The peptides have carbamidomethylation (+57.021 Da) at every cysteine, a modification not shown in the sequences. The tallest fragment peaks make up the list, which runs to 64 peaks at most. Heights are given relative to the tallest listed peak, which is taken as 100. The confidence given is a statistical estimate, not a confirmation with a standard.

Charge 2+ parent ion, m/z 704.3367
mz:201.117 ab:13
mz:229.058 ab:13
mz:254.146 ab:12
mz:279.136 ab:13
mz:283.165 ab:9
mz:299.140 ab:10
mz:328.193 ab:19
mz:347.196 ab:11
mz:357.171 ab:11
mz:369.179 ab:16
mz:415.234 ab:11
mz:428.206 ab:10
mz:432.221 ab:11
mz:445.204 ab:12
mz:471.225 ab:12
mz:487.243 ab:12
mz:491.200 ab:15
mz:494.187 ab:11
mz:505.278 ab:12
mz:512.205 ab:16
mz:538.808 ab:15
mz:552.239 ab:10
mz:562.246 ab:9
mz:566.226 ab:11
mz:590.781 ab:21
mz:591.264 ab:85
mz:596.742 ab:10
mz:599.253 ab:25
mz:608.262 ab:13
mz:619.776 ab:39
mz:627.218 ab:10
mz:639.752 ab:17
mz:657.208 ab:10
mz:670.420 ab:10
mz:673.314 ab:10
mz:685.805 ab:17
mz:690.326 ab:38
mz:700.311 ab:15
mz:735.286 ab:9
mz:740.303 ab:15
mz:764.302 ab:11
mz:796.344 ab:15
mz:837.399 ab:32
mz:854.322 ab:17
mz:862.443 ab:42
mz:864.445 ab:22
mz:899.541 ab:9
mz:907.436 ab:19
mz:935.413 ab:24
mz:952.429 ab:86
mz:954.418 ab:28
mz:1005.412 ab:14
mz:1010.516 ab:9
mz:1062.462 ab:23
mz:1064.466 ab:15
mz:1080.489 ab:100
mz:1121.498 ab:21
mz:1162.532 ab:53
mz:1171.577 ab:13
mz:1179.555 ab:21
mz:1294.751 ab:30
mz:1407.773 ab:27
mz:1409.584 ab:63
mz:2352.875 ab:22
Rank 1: DLVQDFVDEAEK, probability 99%
Modifications: none | Elemental formula: C61H94N14O24 | Mass error: +1.6 ppm | Explained intensity: 37% | Backbone bonds with an ion: 7 of 11 | Protein's organism: Periconia digitata | Neutral mass: 1406.659 Da
Peak annotations:
b3	328.19
y3	347.20
y5	591.26
y6-NH3	673.31
y6	690.33
y7	837.40
y8-NH3	935.41
y8	952.43
y9-H2O	1062.46
y9	1080.49
y10-NH3	1162.53
y10	1179.56

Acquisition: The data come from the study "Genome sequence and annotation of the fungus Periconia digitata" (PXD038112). The sample is from Periconia digitata. Experimental condition: strain: Y3 (CNCM I-4278); material: mycelium. The sample was digested using trypsin. Run on timsTOF Pro.